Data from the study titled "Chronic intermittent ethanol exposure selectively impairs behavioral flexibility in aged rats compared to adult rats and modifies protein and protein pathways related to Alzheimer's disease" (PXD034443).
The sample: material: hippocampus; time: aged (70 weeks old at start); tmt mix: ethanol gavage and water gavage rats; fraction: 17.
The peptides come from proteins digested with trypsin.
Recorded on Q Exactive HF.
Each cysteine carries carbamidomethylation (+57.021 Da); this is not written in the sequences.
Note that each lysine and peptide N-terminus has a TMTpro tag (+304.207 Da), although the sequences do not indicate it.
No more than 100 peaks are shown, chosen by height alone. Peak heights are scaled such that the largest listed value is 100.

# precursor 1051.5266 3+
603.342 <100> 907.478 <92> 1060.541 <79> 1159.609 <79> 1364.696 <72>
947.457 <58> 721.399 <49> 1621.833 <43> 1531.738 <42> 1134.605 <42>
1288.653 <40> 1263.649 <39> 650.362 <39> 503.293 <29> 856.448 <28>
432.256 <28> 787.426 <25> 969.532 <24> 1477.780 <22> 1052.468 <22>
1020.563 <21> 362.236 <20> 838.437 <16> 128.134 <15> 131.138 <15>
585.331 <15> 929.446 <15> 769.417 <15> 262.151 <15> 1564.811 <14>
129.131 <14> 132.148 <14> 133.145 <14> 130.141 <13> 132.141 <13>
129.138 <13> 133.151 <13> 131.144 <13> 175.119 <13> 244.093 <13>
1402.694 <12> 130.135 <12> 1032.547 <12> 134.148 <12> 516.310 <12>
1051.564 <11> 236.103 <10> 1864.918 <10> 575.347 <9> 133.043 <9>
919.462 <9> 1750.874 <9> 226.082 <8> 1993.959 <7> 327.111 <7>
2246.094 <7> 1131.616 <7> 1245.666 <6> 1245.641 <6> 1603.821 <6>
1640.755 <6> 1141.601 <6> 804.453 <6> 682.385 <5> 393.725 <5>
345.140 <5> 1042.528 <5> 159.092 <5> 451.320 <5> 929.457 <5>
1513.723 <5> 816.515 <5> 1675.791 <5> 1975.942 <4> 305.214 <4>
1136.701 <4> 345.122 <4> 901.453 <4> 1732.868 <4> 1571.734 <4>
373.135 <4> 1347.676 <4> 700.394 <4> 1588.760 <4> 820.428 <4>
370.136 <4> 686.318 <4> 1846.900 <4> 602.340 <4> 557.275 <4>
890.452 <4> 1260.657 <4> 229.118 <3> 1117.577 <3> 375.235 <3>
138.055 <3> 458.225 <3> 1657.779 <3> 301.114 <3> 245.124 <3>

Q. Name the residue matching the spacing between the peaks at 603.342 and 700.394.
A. The step is 97.052; proline (P) has residue mass 97.053 and matches it.

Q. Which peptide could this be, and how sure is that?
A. GPGSPSCLVENEGSLTENIWAFAGLSR
Estimated confidence: very strong

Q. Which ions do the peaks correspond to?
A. 603.342 b4, 907.478 y8, 1060.541 b8, 1159.609 b9, 1364.696 y12, 947.457 b7, 721.399 y7, 1621.833 y15, 1531.738 b12, 1134.605 y10, 1288.653 b10, 1263.649 y11, 650.362 y6, 503.293 y5, 432.256 y4, 787.426 b6, 1477.780 y13, 1020.563 y9, 362.236 b1, 128.134 tag reporter, 131.138 tag reporter, 585.331 b4-18, 929.446 b7-18, 769.417 b6-18, 262.151 y2, 1564.811 y14, 129.131 tag reporter, 132.148 tag reporter, 133.145 tag reporter, 130.141 tag reporter, 132.141 tag reporter, 129.138 tag reporter, 133.151 tag reporter, 131.144 tag reporter, 175.119 y1, 244.093 int EN, 1402.694 b11, 130.135 tag reporter, 1032.547 a8, 134.148 tag reporter, 516.310 b3, 1864.918 y17, 575.347 a4, 133.043 imm(C(cam)), 919.462 a7, 1750.874 y16, 226.082 int EN-18, 1993.959 y18, 327.111 int PSC-18, 2246.094 b19, 1131.616 a9, 1245.641 y11-18, 1603.821 y15-18, 1141.601 b9-18, 682.385 b5-18, 345.140 int TEN, 1042.528 b8-18, 159.092 imm(W), 1513.723 b12-18, 1675.791 b14, 1975.942 y18-18, 305.214 tag ion, 345.122 int PSC, 1732.868 y16-18, 1571.734 b13-17, 373.135 int ENE, 1347.676 y12-17, 700.394 b5, 1588.760 b13, 686.318 int PSCLVE, 1846.900 y17-18, 557.275 int PSCLV, 890.452 y8-17, 1260.657 a10, 229.118 int VE, 1117.577 y10-17, 375.235 y3, 458.225 int LTEN, 1657.779 b14-18, 301.114 int NEG, 245.124 y2-17

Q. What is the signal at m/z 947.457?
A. m/z: 947.457 | Ion: b7 | Description: the first 7 residues (GPGSPSC), charge 1+

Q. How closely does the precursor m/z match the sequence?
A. Theoretical m/z 1051.5262; mass error +0.3 ppm.

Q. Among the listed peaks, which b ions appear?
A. b1, b3, b4, b5, b6, b7, b8, b9, b10, b11, b12, b13, b14 and b19.

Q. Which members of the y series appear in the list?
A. y1, y2, y3, y4, y5, y6, y7, y8, y9, y10, y11, y12, y13, y14, y15, y16, y17 and y18.